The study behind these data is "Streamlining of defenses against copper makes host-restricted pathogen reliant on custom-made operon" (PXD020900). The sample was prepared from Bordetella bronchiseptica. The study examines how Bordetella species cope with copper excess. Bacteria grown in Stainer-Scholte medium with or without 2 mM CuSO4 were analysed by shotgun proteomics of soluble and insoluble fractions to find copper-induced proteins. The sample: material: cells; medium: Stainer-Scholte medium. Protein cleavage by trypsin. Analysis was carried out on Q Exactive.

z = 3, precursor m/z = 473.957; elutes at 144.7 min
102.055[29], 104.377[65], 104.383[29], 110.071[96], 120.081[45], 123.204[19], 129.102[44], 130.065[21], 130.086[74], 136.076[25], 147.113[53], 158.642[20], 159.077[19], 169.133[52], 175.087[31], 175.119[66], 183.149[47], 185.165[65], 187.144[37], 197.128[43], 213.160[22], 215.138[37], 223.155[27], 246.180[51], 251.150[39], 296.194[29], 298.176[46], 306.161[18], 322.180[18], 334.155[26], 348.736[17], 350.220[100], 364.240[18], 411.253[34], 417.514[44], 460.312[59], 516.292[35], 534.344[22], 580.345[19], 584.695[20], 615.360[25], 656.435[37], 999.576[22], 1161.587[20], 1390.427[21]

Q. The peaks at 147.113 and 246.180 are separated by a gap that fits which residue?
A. Subtraction gives 99.067, which matches the residue mass of valine (V) (99.068).

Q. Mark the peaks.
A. 102.055 (immonium E), 110.071 (immonium H), 129.102 (y1-H2O+), 130.086 (y1-NH3+), 147.113 (y1+), 185.165 (a2+), 213.160 (b2+), 246.180 (y2+), 298.176 (int. TPV), 350.220 (b3+), 460.312 (y4+), 534.344 (b5+), 656.435 (y6+)

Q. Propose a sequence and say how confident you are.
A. VLHLAETPVTLVK
Estimated confidence: 99%
Could also be: n/a

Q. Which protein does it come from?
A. Universal stress family protein (L490_1077, A0ABR4RAV6), residues 129 to 141.

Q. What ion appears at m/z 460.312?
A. The signal at m/z 460.312 is annotated y4+: the last 4 residues (TLVK), charge 1+.

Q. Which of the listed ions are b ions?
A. b2, b3 and b5.

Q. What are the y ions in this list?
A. y1, y2, y4 and y6.